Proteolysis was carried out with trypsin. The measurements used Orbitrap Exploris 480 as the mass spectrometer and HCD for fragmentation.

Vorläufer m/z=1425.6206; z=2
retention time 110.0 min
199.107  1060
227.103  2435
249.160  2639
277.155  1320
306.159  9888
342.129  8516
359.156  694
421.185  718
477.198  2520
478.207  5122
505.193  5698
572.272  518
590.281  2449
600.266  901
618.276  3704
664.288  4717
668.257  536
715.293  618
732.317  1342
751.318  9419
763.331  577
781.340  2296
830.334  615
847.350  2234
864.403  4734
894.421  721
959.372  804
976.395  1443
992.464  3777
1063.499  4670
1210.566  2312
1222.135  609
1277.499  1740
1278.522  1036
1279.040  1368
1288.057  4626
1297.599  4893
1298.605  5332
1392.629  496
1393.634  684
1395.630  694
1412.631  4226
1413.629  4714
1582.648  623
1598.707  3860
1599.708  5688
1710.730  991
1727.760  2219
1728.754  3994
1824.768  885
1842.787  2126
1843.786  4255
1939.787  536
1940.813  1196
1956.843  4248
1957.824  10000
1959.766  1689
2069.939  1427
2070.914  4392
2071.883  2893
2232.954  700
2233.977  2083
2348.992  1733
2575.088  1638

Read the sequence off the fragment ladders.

Precursor neutral mass is 2849.227 Da (m/z 1425.6206, charge state 2+).

y ions read from the C-terminal end; the starting point is water plus a proton (19.018):
y2 306.159: +287.141 = a gap, perhaps M + R, or T + W
y3 421.185: +115.026 = D
y4 478.207: +57.022 = G
y5 664.288: +186.081 = W
y6 751.318: +87.030 = S
y7 864.403: +113.085 = L/I
y8 992.464: +128.061 = Q
y9 1063.499: +71.035 = A
y10 1210.566: +147.067 = F
y11 1297.599: +87.033 = S
y12 1412.631: +115.032 = D
y13 1598.707: +186.076 = W
y14 1727.760: +129.053 = E
y15 1842.787: +115.027 = D
y16 1956.843: +114.056 = N
What remains between the final y ion and the whole peptide (MH+)? 893.39 = an unresolved gap

Here is the b series, read from the N-terminus and starting from a proton (1.007):
b2 277.155: +276.148 = a gap, perhaps L/I + Y
b 618.276: +341.121 = an unresolved gap
b 781.340: +163.064 = Y
b 894.421: +113.081 = L/I

Together the steps give {276.148}{341.121}YLNDEWDSFAQLSWGD{287.141}, with each open stretch written as its mass. L = Leu or Ile.

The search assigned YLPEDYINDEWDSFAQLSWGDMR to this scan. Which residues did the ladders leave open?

276.148 Da is YL, whose residues add up to 276.147.
341.121 Da is PED, whose residues add up to 341.122.
287.141 Da is MR, whose residues add up to 287.142.
Its calculated mass is 2849.228 Da, and the precursor gives 2849.227.

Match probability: 99%
Assignments: 306.159 y2; 421.185 y3; 478.207 y4; 664.288 y5; 751.318 y6; 864.403 y7; 992.464 y8; 1063.499 y9; 1210.566 y10; 1297.599 y11; 1412.631 y12; 1598.707 y13; 1727.760 y14; 1842.787 y15; 1956.843 y16; 2232.954 y18; 277.155 b2; 618.276 b5; 781.340 b6; 894.421 b7; 1710.730 y14-17; 1824.768 y15-18; 1939.787 y16-17; 1279.040 y21-17^2; 600.266 b5-18; 763.331 b6-18; 249.160 a2; 590.281 a5; 199.107 int(PE-28); 227.103 int(PE); 342.129 int(PED); 505.193 int(PEDY); 732.317 int(PEDYIN); 1298.605 y11 13C; 1413.629 y12 13C; 1599.708 y13 13C; 1728.754 y14 13C; 1843.786 y15 13C